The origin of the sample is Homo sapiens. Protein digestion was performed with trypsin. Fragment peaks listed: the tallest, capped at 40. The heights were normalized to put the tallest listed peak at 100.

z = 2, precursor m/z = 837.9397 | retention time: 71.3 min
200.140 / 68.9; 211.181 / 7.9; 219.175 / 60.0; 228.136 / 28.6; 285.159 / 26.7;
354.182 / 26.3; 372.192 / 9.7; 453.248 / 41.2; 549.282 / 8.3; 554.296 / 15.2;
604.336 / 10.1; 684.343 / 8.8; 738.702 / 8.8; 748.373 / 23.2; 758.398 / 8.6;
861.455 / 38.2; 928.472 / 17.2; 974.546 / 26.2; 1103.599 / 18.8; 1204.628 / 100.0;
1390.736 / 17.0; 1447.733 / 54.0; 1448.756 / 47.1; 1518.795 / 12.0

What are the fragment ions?
549.282 is y5, 748.373 is y7 +QA, 861.455 is y8 +I, 974.546 is y9 +L, 1103.599 is y10 +E, 1204.628 is y11 +T, 1390.736 is y13 +SV, 1518.795 is y15 +AG, 228.136 is b2 +(+57.02)-VA, 285.159 is b3 +G, 372.192 is b4 +S, 354.182 is b4-H2O, 453.248 is b5-H2O, 554.296 is b6-H2O, 200.140 is a2

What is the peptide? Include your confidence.
(+57.02)-VAGSVTELIQAAEAMK (prob. 85%)